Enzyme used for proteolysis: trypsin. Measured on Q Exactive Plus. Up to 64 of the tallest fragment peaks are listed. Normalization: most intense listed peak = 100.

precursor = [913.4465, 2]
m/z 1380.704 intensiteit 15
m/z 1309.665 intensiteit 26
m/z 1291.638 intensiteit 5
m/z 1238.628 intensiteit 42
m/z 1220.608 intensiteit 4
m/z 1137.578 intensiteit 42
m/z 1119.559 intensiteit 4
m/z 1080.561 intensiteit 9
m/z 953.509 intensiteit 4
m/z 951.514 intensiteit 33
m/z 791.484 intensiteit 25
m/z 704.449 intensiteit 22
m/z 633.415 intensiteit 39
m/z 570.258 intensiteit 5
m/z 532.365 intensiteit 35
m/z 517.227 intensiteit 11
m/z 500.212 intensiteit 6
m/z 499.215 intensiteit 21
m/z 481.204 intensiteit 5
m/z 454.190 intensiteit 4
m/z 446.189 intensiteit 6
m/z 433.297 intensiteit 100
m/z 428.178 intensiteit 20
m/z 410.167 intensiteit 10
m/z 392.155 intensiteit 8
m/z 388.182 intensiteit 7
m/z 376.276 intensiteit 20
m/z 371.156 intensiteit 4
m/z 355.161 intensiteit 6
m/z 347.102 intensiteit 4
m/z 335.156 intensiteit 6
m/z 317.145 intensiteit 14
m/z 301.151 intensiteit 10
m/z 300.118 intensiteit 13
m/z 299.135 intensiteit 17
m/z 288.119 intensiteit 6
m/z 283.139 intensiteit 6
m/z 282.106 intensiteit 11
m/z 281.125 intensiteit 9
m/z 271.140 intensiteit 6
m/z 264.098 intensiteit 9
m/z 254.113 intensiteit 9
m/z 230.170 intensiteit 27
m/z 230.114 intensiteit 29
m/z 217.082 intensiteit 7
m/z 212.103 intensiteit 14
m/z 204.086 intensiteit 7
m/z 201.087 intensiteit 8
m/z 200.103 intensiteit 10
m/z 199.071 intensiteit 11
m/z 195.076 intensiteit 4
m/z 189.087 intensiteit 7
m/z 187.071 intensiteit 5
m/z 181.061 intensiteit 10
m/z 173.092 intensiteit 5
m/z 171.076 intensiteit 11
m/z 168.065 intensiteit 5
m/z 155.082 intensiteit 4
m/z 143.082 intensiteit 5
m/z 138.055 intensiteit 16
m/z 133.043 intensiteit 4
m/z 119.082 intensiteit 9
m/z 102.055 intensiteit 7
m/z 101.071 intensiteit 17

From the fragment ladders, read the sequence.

Precursor neutral mass is 1824.878 Da (m/z 913.4465, charge state 2+).

In the y series, reading runs from the C-terminus and begins at water plus a proton (19.018):
y1 376.276: +357.258 = K(+229.16)
y2 433.297: +57.021 = G
y3 532.365: +99.068 = V
y4 633.415: +101.050 = T
y5 704.449: +71.034 = A
y6 791.484: +87.035 = S
y7 951.514: +160.030 = C(+57.02)
y8 1080.561: +129.047 = E
y9 1137.578: +57.017 = G
y10 1238.628: +101.050 = T
y11 1309.665: +71.037 = A
y12 1380.704: +71.039 = A
Interval from the last y ion to the full peptide (MH+): 445.18 = an open gap

b ions in order from the N-terminus, measured from a proton (1.007):
b2 217.082: +216.075 = a gap, perhaps D + T, or E + S
b4 446.189: +229.107 = a gap, perhaps Q + T
b5 517.227: +71.038 = A

What the steps support is [216.075 Da][229.107 Da]AATGEC[Carbamidomethyl]SATVGK[TMT6plex]; they leave the rest open.

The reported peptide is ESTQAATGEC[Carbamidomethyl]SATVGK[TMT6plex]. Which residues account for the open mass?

- ES: calculated 216.075, observed 216.075
- TQ: calculated 229.106, observed 229.107
Whole peptide: calculated 1824.873 Da, measured 1824.878.

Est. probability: 0.99
Fragment matches: 101.07 imm. Q; 102.06 a1; 133.04 imm. C(cam); 143.08 internal-AA; 155.08 internal-AT-H2O; 173.09 internal-AT; 187.07 internal-GE; 189.09 a2; 199.07 b2-H2O; 200.10 internal-QA; 212.10 internal-TQ-H2O; 217.08 b2; 230.11 internal-TQ; 230.17 cleaved tag; 271.14 internal-QAA; 283.14 internal-TQA-H2O; 288.12 internal-TGE; 299.14 internal-STQ-H2O; 300.12 b3-H2O; 301.15 internal-TQA; 317.15 internal-STQ; 347.10 internal-GEC[Carbamidomethyl]; 376.28 y1; 388.18 internal-STQA; 428.18 b4-H2O; 433.30 y2; 446.19 b4; 499.22 b5-H2O; 517.23 b5; 532.37 y3; 570.26 b6-H2O; 633.42 y4; 704.45 y5; 791.48 y6; 951.51 y7; 1080.56 y8; 1119.56 y9-H2O; 1137.58 y9; 1220.61 y10-H2O; 1238.63 y10; 1309.67 y11; 1380.70 y12